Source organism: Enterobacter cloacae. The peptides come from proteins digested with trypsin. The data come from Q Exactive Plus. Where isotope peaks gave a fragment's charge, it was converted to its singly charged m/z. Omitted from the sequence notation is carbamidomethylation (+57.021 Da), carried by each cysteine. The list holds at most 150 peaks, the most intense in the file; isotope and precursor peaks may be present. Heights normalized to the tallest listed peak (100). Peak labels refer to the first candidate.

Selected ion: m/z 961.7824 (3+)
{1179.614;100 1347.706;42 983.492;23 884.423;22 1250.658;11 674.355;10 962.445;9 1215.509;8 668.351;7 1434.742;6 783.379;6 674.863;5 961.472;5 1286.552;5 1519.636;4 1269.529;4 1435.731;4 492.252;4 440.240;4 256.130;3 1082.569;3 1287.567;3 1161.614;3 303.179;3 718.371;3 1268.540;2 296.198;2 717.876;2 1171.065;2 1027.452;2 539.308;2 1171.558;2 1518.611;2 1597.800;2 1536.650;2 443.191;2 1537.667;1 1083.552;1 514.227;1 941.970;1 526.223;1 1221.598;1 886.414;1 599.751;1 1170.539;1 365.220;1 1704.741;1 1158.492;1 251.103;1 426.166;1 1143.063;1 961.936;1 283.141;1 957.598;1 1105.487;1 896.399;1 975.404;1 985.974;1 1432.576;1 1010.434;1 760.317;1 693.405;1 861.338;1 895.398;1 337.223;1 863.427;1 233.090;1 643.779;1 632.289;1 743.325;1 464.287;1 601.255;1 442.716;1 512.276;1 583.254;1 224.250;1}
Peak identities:
303.179	y2 +QR
440.240	y3 +H
539.308	y4 +V
668.351	y5 +E
783.379	y6 +D
884.423	y7 +T
442.716	y7++
983.492	y8 +V
492.252	y8++
1082.569	y9 +V
1179.614	y10 +P
1250.658	y11 +A
1347.706	y12 +P
674.355	y12++
1434.742	y13 +S
717.876	y13++
1597.800	y14 +Y
863.427	y16++ +GA
985.974	y19++ +GGM
443.191	b5
601.255	b7 +TG
1027.452	b12
1158.492	b13 +M
1215.509	b14 +G
1286.552	b15 +A
1536.650	b17 +YS
1704.741	b19 +PA
1161.614	y10-H2O
426.166	b5-NH3
526.223	b6-H2O
583.254	b7-H2O
895.398	b10-H2O
1010.434	b12-NH3
1268.540	b15-H2O
1269.529	b15-NH3
1432.576	b16-NH3
1519.636	b17-NH3
251.103	internal YS
256.130	internal TGP
296.198	internal PVV
365.220	internal PAPV
464.287	internal PAPVV
512.276	internal PVVTD
674.863	y12++ isotope
Rank 1: VGNGDTGPNTGGMGAYSPAPVVTDEVHQR
Probability: 99%
Formula: C120H187N37O44S; Calculated monoisotopic mass: 2882.3253 Da; Mass error: +0.0 ppm; Matched intensity: 85%; Cleavages seen: 19 of 28; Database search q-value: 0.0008; From protein: Phosphoribosylamine--glycine ligase (purD, A0AB37VD09); Protein positions: 218-246; Taxon: Enterobacter cloacae; Precursor neutral mass: 2882.325 Da; Residues the ladder does not order: V1-D5, T6-G7, P8-T10, Q28-R29